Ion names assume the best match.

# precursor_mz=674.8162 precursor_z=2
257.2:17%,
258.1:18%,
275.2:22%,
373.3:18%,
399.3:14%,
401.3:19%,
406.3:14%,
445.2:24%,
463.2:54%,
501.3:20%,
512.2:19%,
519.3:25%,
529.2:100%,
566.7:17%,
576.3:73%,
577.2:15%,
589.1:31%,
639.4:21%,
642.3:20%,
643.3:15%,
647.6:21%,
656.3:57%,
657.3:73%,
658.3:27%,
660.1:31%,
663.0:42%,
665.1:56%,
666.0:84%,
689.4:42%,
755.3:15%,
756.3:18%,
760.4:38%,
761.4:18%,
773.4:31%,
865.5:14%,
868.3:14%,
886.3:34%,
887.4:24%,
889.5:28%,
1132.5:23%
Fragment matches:
  463.2 y4
  576.3 y5 +L
  689.4 y6 +I
  760.4 y7 +A
  889.5 y8 +E
  1132.5 y10 +NE
  566.7 y10^2
  589.1 b5
  660.1 b6 +A
  773.4 b7 +I
  886.3 b8 +L
  755.3 b7-H2O
  756.3 b7-NH3
  445.2 y8^2 or y4-H2O
  666.0 prec-H2O^2
  577.2 y5 13C
  761.4 y7 13C
  887.4 b8 13C
Leading candidate: SENEEAILDSNK (prob. 0.99)
PTMs: none; Chemical formula: C54H89N15O25; Precursor mass error: +1.8 ppm; Bonds covered: 6 of 11; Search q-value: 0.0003; Measured neutral mass: 1347.618 Da

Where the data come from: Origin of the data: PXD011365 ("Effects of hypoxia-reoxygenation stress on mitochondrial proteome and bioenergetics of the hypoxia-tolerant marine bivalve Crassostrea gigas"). The material is from Magallana gigas. Recorded for this sample: material: gill mitochondria; extract: phosphoprotein-enriched mitochondrial proteins. The protease used was trypsin. Spectra were acquired by CID fragmentation. Fragment masses are of low resolution, good to about 0.5 m/z.